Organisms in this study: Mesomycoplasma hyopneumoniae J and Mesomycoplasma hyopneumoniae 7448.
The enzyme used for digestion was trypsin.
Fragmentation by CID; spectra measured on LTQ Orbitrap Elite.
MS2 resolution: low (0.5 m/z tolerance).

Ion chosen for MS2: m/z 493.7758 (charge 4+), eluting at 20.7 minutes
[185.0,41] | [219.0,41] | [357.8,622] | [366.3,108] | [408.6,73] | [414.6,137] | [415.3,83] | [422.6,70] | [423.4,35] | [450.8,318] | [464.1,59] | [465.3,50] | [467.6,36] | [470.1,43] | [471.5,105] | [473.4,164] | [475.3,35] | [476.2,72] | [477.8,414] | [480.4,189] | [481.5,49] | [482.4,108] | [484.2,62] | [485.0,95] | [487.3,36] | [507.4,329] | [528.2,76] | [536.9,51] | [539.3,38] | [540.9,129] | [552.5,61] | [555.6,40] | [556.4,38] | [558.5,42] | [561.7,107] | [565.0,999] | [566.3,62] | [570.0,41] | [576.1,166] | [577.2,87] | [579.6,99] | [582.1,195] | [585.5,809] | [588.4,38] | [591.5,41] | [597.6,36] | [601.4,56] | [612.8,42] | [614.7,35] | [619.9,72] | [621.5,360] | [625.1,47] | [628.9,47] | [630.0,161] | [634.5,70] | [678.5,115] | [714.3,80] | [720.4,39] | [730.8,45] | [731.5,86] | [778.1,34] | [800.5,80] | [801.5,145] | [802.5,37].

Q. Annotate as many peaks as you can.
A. y(4) (473.4), y(5) +K (601.4), y(6)²⁺ +L (357.8), y(8)²⁺ +AD (450.8), y(9)²⁺ +L (507.4), y(10)²⁺ +D (565.0), y(11)²⁺ +I (621.5), y(12)²⁺ +N (678.5), y(14)²⁺ +QA (778.1), y(15)³⁺ +K (561.7), y(16)³⁺ +A (585.5), b(2) +AM(ox) (219.0), b(7) (731.5), b(7)²⁺ (366.3), b(9)²⁺ +ID (480.4), b(10)²⁺ +L (536.9), b(12)²⁺ +AD (630.0)

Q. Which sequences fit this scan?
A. AM(ox)AKQANIDLADLKIQGR (99%)

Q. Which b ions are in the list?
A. b2, b7, b9, b10 and b12.